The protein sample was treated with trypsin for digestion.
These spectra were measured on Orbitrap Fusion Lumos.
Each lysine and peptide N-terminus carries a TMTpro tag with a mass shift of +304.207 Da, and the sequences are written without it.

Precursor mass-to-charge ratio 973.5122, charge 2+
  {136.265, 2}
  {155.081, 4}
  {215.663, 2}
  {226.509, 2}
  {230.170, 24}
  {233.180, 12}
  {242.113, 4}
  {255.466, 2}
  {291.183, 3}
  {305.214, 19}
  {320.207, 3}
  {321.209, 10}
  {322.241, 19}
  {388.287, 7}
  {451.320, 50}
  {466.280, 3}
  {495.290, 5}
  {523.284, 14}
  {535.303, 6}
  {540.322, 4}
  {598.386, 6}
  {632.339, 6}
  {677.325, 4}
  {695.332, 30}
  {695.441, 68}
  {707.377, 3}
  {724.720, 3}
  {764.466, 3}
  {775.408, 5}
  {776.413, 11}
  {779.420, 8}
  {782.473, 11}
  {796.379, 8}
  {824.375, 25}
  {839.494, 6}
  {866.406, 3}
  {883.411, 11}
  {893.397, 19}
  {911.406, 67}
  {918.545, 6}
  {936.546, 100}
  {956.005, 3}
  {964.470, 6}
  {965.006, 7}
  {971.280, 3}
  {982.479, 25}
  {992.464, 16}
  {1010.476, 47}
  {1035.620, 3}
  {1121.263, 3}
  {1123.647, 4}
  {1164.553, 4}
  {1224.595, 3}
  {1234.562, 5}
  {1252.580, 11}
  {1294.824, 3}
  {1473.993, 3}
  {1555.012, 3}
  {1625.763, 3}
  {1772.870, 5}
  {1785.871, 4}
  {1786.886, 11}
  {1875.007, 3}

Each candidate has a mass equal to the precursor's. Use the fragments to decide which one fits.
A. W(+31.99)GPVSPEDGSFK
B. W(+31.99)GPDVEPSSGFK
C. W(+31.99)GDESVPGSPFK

C, W(+31.99)GDESVPGSPFK. Count of matched b and y ions: 4 for A, 3 for B and 13 for C.

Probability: 90%
Marked peaks: 451.320: y1; 598.386: y2; 695.441: y3; 782.473: y4; 839.494: y5; 936.546: y6; 1035.620: y7; 523.284: b1; 695.332: b3; 824.375: b4; 911.406: b5; 1010.476: b6; 1164.553: b8; 764.466: y4-H2O; 918.545: y6-H2O; 677.325: b3-H2O; 893.397: b5-H2O; 992.464: b6-H2O; 495.290: a1; 796.379: a4; 883.411: a5; 982.479: a6; 965.006: parent-NH3++; 155.081: internal-PG; 242.113: internal-PGS; 305.214: whole tag